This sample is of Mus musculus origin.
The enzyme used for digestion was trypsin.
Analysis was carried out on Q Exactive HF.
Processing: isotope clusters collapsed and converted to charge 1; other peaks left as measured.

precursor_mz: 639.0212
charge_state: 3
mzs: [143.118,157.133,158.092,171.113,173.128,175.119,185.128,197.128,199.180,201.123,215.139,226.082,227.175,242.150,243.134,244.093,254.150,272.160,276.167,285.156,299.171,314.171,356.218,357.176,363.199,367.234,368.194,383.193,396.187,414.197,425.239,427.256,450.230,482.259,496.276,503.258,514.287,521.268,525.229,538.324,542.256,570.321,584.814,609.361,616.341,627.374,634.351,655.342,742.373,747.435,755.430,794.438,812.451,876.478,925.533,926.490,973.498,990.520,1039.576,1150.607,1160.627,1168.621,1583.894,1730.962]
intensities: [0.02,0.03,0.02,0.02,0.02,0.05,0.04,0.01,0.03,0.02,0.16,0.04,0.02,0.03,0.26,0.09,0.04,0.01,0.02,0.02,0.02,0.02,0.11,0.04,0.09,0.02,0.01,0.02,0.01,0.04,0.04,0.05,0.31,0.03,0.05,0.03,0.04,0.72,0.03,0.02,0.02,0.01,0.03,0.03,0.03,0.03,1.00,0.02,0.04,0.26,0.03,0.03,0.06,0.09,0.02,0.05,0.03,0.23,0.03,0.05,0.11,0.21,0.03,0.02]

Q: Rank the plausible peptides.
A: LELASLQGLNEILASSTR (near certain, 99%)

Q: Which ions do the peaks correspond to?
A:
175.12 → y1
276.17 → y2
363.20 → y3
450.23 → y4
521.27 → y5
634.35 → y6
747.44 → y7
876.48 → y8
990.52 → y9
1160.63 → y11
243.13 → b2
356.22 → b3
427.26 → b4
514.29 → b5
627.37 → b6
755.43 → b7
812.45 → b8
925.53 → b9
1039.58 → b10
1168.62 → b11
158.09 → y1-NH3
503.26 → y5-H2O
616.34 → y6-H2O
973.50 → y9-NH3
496.28 → b5-H2O
609.36 → b6-H2O
794.44 → b8-H2O
1150.61 → b11-H2O
215.14 → a2
143.12 → int. GL-CO
157.13 → int. LA-CO
171.11 → int. GL
173.13 → int. SL-CO
185.13 → int. LA
199.18 → int. IL-CO
201.12 → int. SL
226.08 → int. NE-H2O
227.18 → int. IL
242.15 → int. LQ
244.09 → int. NE
254.15 → int. LAS-H2O
272.16 → int. LAS
285.16 → int. GLN
299.17 → int. LQG
314.17 → int. ELA
357.18 → int. LNE
414.20 → int. GLNE

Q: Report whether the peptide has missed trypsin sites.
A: No site was missed.

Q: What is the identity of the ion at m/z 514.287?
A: The peak at m/z 514.287 is the ion b5, which here means the first 5 residues (LELAS), charge 1+.

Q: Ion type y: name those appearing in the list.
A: y1, y2, y3, y4, y5, y6, y7, y8, y9 and y11.